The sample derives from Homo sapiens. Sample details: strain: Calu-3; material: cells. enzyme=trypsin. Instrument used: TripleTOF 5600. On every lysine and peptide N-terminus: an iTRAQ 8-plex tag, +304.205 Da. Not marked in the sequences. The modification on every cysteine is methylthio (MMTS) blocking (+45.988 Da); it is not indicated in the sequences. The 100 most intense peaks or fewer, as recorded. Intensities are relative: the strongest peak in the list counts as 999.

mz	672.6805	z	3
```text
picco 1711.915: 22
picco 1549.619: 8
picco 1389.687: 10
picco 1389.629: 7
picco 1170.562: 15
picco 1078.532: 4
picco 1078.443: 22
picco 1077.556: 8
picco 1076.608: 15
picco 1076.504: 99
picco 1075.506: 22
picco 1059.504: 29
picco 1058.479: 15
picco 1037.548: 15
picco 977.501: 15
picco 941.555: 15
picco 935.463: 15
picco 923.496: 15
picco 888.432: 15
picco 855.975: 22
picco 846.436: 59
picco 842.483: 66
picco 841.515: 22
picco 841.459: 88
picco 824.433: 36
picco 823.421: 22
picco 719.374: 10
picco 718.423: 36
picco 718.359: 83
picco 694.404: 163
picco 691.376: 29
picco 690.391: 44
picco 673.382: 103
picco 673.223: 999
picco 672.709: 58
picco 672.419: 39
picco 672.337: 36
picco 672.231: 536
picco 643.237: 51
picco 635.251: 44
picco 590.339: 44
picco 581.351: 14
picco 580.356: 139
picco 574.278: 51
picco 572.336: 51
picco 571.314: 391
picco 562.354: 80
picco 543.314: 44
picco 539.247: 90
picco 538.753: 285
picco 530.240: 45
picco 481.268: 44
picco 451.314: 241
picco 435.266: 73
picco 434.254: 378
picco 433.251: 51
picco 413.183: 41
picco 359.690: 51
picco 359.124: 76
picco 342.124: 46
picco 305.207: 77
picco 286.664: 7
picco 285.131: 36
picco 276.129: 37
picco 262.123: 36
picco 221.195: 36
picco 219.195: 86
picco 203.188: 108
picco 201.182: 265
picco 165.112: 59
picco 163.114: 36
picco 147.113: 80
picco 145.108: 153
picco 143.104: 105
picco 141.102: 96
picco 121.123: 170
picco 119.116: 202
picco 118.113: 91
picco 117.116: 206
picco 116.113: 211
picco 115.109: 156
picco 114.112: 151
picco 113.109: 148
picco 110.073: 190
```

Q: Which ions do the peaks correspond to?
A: 451.314 (y1) | 580.356 (y2) | 694.404 (y3) | 841.459 (y4) | 434.254 (b1) | 571.314 (b2) | 359.690 (b3++) | 846.436 (b4) | 1076.504 (b6) | 538.753 (b6++) | 562.354 (y2-H2O) | 824.433 (y4-NH3) | 923.496 (y5-NH3) | 1037.548 (y6-H2O) | 1058.479 (b6-H2O) | 530.240 (b6-NH3++) | 543.314 (a2) | 690.391 (a3) | 285.131 (internal HF) | 110.073 (imm. H) | 113.109 (tag reporter) | 114.112 (tag reporter) | 115.109 (tag reporter) | 116.113 (tag reporter) | 117.116 (tag reporter) | 118.113 (tag reporter) | 119.116 (tag reporter)

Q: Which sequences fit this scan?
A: {"EHFQDDVFNEK": 0.99}

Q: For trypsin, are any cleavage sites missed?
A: There are none.

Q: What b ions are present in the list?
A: b1, b2, b3, b4 and b6.

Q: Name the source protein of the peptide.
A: Nicotinamide phosphoribosyltransferase (NAMPT, P43490), residues 89 to 99.